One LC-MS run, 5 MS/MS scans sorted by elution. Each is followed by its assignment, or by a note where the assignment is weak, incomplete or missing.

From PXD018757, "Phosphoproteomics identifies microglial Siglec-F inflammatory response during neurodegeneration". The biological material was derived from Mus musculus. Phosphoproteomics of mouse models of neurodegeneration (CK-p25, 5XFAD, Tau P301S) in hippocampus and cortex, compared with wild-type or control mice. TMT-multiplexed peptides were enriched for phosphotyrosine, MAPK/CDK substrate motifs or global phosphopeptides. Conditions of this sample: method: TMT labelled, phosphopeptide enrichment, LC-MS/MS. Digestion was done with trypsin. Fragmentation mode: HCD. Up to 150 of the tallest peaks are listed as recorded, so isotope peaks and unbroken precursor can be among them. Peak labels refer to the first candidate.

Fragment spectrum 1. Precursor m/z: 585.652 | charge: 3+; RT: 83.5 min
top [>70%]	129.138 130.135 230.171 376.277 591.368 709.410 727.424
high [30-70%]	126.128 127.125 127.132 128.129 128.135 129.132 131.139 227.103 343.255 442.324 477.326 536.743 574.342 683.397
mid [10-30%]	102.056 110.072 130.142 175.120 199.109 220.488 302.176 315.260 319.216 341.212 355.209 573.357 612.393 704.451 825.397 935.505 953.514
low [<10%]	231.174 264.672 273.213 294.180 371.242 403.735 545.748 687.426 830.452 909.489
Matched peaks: 376.277 -> y1; 477.326 -> y2; 591.368 -> y3; 704.451 -> y4; 343.255 -> b1; 442.324 -> b2; 825.397 -> b5; 573.357 -> y3-H2O; 574.342 -> y3-NH3; 687.426 -> y4-NH3; 612.393 -> b4-H3PO4; 727.424 -> b5-H3PO4; 953.514 -> b7-H3PO4; 315.260 -> a1; 199.109 -> int PE-CO; 227.103 -> int PE; 102.056 -> Imm-E; 230.171 -> tag ion; 126.128 -> reporter ion; 127.125 -> reporter ion; 127.132 -> reporter ion; 128.129 -> reporter ion; 128.135 -> reporter ion; 129.132 -> reporter ion; 129.138 -> reporter ion; 130.135 -> reporter ion; 130.142 -> reporter ion; 131.139 -> reporter ion; 231.174 -> tag ion M+1
Peptide call: (tmt)-LVTS(ph)DPEINTK(tmt) - 70%; else (tmt)-LVT(ph)SDPEINTK(tmt) - 30%
The fragments leave the site open.
Taxon: Mus musculus

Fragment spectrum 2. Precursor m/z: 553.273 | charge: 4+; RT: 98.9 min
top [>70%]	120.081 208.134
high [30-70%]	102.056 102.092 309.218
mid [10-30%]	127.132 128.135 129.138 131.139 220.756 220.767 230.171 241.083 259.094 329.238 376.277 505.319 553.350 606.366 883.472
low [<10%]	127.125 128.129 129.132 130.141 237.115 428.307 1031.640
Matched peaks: 376.277 -> y1; 505.319 -> y2; 606.366 -> y3; 329.238 -> b1; 428.307 -> b2; 102.056 -> Imm-E; 120.081 -> Imm-F; 230.171 -> tag ion; 127.125 -> reporter ion; 127.132 -> reporter ion; 128.129 -> reporter ion; 128.135 -> reporter ion; 129.132 -> reporter ion; 129.138 -> reporter ion; 130.141 -> reporter ion; 131.139 -> reporter ion
Peptide call: (tmt)-VVS(ph)STSEEEEAFTEK(tmt) - 30%; else (tmt)-VVSS(ph)TSEEEEAFTEK(tmt) - 25%; else (tmt)-VVSSTS(ph)EEEEAFTEK(tmt) - 20%; else (tmt)-VVSST(ph)SEEEEAFTEK(tmt) - 15%
The fragments leave the site open.
Taxon: Mus musculus

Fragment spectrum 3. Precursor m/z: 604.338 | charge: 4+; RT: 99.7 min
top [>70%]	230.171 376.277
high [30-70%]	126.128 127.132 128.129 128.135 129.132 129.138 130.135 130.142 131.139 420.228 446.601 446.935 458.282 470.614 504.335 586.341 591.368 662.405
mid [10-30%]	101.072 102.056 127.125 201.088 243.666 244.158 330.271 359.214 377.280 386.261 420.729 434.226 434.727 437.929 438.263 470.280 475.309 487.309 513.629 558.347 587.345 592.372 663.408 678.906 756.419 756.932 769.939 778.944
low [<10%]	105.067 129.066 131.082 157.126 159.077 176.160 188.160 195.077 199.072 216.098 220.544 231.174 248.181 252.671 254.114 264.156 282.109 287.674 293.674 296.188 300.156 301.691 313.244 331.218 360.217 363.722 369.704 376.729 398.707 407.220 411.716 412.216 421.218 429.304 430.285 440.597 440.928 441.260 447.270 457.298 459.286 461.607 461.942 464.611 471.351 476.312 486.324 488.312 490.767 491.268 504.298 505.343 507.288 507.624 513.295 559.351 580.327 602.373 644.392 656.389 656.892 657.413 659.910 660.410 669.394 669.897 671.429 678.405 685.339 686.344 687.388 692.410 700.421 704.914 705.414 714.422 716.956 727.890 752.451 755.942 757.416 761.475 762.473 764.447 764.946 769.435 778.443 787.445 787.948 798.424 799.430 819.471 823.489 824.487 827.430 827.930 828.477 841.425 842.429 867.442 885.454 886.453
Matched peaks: 376.277 -> y1; 504.335 -> y2; 252.671 -> y2 2+; 591.368 -> y3; 296.188 -> y3 2+; 662.405 -> y4; 761.475 -> y5; 659.910 -> y8 2+; 359.214 -> b1; 458.282 -> b2; 586.341 -> b3; 687.388 -> b4; 827.430 -> b10 2+; 486.324 -> y2-H2O; 487.309 -> y2-NH3; 244.158 -> y2-NH3 2+; 287.674 -> y3-NH3 2+; 644.392 -> y4-H2O; 885.454 -> b6-H3PO4; 678.405 -> b8-H3PO4 2+; 778.443 -> b10-H3PO4 2+; 331.218 -> a1; 430.285 -> a2; 558.347 -> a3; 300.156 -> int AEV; 657.413 -> int K(tmt)AEV; 671.429 -> int ELK(tmt)A; 101.072 -> Imm-Q; 102.056 -> Imm-E; 230.171 -> tag ion; 126.128 -> reporter ion; 127.125 -> reporter ion; 127.132 -> reporter ion; 128.129 -> reporter ion; 128.135 -> reporter ion; 129.132 -> reporter ion; 129.138 -> reporter ion; 130.135 -> reporter ion; 130.142 -> reporter ion; 131.139 -> reporter ion; 231.174 -> tag ion M+1; 360.217 -> b1 M+1; 377.280 -> y1 M+1; 459.286 -> b2 M+1; 488.312 -> y2-NH3 M+1; 505.343 -> y2 M+1; 559.351 -> a3 M+1; 587.345 -> b3 M+1; 592.372 -> y3 M+1; 660.410 -> y8 2+ M+1; 663.408 -> y4 M+1; 678.906 -> b8-H3PO4 2+ M+1; 762.473 -> y5 M+1; 827.930 -> b10 2+ M+1; 886.453 -> b6-H3PO4 M+1
Peptide call: (tmt)-EVQTS(ph)ELK(tmt)AEVASQK(tmt) - 95%
Theoretical neutral mass: 2413.3074 Da | Explained intensity: 57% | Taxon: Mus musculus

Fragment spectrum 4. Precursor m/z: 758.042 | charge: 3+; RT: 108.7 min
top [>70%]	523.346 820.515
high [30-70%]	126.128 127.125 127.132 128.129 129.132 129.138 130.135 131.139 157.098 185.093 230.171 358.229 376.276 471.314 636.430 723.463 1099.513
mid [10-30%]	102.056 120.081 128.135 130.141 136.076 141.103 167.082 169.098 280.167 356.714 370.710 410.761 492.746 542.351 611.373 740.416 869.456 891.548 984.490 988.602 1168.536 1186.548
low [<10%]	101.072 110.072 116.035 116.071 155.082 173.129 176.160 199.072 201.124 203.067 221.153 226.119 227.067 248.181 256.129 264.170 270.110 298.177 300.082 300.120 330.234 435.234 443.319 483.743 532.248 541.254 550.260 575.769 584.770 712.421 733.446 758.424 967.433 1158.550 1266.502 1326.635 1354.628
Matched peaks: 376.276 -> y1; 523.346 -> y2; 636.430 -> y3; 723.463 -> y4; 820.515 -> y5; 410.761 -> y5 2+; 891.548 -> y6; 988.602 -> y7; 358.229 -> b1; 471.314 -> b2; 542.351 -> b3; 967.433 -> b6; 611.373 -> b4-H3PO4; 740.416 -> b5-H3PO4; 869.456 -> b6-H3PO4; 984.490 -> b7-H3PO4; 1099.513 -> b8-H3PO4; 1186.548 -> b9-H3PO4; 1266.502 -> b9-H2O; 1354.628 -> b11-H3PO4; 330.234 -> a1; 443.319 -> a2; 141.103 -> int PA-CO; 157.098 -> int SP-CO; 167.082 -> int SP-H2O; 169.098 -> int PA; 173.129 -> int SL-CO; 185.093 -> int SP; 201.124 -> int SL; 203.067 -> int DS; 256.129 -> int SPA; 280.167 -> int PSL-H2O; 298.177 -> int PSL; 300.120 -> int DSP; 101.072 -> Imm-Q; 102.056 -> Imm-E; 120.081 -> Imm-F; 230.171 -> tag ion; 126.128 -> reporter ion; 127.125 -> reporter ion; 127.132 -> reporter ion; 128.129 -> reporter ion; 128.135 -> reporter ion; 129.132 -> reporter ion; 129.138 -> reporter ion; 130.135 -> reporter ion; 130.141 -> reporter ion; 131.139 -> reporter ion
Peptide call: (tmt)-QLAS(ph)EEDDSPAPSLFK(tmt) - 99%
Theoretical neutral mass: 2271.1078 Da | Explained intensity: 85% | Taxon: Mus musculus

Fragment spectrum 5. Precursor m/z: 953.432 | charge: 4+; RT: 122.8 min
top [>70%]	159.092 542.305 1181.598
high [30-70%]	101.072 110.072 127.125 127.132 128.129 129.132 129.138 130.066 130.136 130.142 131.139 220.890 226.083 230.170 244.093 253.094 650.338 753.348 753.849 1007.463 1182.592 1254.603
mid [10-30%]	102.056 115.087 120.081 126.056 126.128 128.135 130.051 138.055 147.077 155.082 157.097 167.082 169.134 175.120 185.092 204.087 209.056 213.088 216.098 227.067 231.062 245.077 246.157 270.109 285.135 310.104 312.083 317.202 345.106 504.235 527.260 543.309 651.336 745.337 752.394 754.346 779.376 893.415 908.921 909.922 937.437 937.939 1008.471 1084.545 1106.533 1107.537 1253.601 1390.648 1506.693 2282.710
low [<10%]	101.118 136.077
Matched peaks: 175.120 -> y1; 246.157 -> y2; 542.305 -> y5; 317.202 -> b1; 650.338 -> b4; 779.376 -> b5; 893.415 -> b6; 1007.463 -> b7; 1106.533 -> b8; 1253.601 -> b9; 1390.648 -> b10; 753.348 -> b11 2+; 908.921 -> b14 2+; 937.437 -> b15 2+; 1084.545 -> y11-H3PO4; 1181.598 -> y12-H3PO4; 157.097 -> int PS-CO; 167.082 -> int PS-H2O; 185.092 -> int PS; 213.088 -> int DP; 216.098 -> int EN-CO; 226.083 -> int EN-H2O; 227.067 -> int DE-H2O; 244.093 -> int EN; 245.077 -> int DE; 253.094 -> int HD; 285.135 -> int FH; 101.072 -> Imm-Q; 102.056 -> Imm-E; 110.072 -> Imm-H; 120.081 -> Imm-F; 159.092 -> Imm-W; 230.170 -> tag ion; 126.128 -> reporter ion; 127.125 -> reporter ion; 127.132 -> reporter ion; 128.129 -> reporter ion; 128.135 -> reporter ion; 129.132 -> reporter ion; 129.138 -> reporter ion; 130.136 -> reporter ion; 130.142 -> reporter ion; 131.139 -> reporter ion; 543.309 -> y5 M+1; 651.336 -> b4 M+1; 753.849 -> b11 2+ M+1; 754.346 -> b11 2+ M+2; 937.939 -> b15 2+ M+1; 1008.471 -> b7 M+1; 1107.537 -> b8 M+1; 1182.592 -> y12-H3PO4 M+1
Peptide call: (tmt)-SFADENNVFHDPVDGWQNETPSGSLES(ph)PAQAR - 80%; else (tmt)-SFADENNVFHDPVDGWQNETPSGS(ph)LESPAQAR - 10%; else (tmt)-SFADENNVFHDPVDGWQNETPS(ph)GSLESPAQAR - 5%
The fragments leave the site open.